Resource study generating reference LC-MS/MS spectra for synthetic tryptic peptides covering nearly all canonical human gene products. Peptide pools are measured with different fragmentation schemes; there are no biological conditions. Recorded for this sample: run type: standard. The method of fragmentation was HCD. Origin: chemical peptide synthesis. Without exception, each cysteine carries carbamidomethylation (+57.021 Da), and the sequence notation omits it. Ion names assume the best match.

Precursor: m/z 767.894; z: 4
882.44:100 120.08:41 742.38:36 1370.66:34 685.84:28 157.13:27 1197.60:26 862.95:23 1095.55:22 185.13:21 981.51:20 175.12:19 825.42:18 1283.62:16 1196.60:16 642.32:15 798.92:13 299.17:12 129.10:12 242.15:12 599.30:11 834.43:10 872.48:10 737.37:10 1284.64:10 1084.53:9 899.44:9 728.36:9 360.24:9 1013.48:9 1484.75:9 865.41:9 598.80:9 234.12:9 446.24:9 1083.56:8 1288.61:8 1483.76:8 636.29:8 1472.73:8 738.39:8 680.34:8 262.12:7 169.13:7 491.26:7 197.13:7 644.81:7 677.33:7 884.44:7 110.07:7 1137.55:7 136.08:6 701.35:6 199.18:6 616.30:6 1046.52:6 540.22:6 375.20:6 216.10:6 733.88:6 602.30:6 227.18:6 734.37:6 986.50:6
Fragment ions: {"110.07": "immonium H", "120.08": "immonium F", "136.08": "immonium Y", "157.13": "a_2", "175.12": "y_1", "185.13": "b_2", "199.18": "int IL-CO", "216.10": "int TN", "227.18": "int IL", "234.12": "int NF-CO", "242.15": "int GAI", "262.12": "int NF", "299.17": "b_3", "360.24": "y_3", "375.20": "int NFL", "446.24": "b_4", "491.26": "y_9(2+)", "598.80": "y_11(2+)", "599.30": "b_11(2+)", "642.32": "y_12(2+)", "677.33": "y_13-NH3(2+)", "685.84": "y_13(2+)", "701.35": "b_13(2+)", "728.36": "b_14-NH3(2+)", "738.39": "y_6", "742.38": "y_14(2+)", "798.92": "y_15(2+)", "825.42": "y_7", "834.43": "y_16(2+)", "862.95": "y_17(2+)", "865.41": "y_8-NH3", "882.44": "y_8", "981.51": "y_9", "1083.56": "b_10", "1095.55": "y_10", "1137.55": "y_22(2+)", "1196.60": "y_11", "1197.60": "b_11", "1283.62": "y_12", "1370.66": "y_13", "1472.73": "b_14", "1483.76": "y_14"}
Ranking:
- LANFLVHSSNNFGAILSSTNVGSNTYGKR (confidence 0.99)
PTMs: none
Calculated monoisotopic mass: 3067.5475 Da
Share of listed intensity explained: 80%
Measured neutral mass: 3067.547 Da
Order taken from the database: L1-A2, L5-H7, S8-N10, N24-Y26, G27-K28